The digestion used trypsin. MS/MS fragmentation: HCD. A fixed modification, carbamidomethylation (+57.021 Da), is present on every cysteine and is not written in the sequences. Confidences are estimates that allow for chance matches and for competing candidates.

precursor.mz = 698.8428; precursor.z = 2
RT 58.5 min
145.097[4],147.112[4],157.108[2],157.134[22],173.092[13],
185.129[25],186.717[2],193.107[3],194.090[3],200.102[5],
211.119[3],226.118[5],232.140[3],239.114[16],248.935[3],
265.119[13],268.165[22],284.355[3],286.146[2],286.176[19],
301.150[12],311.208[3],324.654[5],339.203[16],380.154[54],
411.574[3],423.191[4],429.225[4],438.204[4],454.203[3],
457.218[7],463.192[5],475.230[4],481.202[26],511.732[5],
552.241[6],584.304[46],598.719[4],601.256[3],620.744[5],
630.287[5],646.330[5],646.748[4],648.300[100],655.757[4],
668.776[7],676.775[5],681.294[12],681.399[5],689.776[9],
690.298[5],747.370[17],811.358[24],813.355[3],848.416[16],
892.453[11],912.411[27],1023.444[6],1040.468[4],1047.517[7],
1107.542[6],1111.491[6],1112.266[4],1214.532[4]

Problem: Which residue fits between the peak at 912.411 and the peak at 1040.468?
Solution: With a residue mass of 128.059, glutamine (Q) matches the gap of 128.057.

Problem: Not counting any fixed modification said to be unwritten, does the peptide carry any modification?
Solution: Yes. Reportable: oxidation on M11.

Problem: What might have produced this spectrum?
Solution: ALTAQTYPGAM[+15.9949]EK (high, 99%)

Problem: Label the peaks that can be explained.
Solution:
145.097,internal-TA-CO
147.112,y1
157.134,a2
173.092,internal-TA
185.129,b2
200.102,internal-AQ
226.118,internal-PGA
265.119,internal-TY
268.165,b3-H2O
286.176,b3
301.150,internal-TAQ
324.654,y6^2
339.203,b4-H2O
423.191,y3
511.732,y9-H2O^2
584.304,y6-CH4SO
630.287,y6-H2O
648.300,y6
747.370,y7-CH4SO
811.358,y7
848.416,y8-CH4SO
912.411,y8
1023.444,y9-NH3
1040.468,y9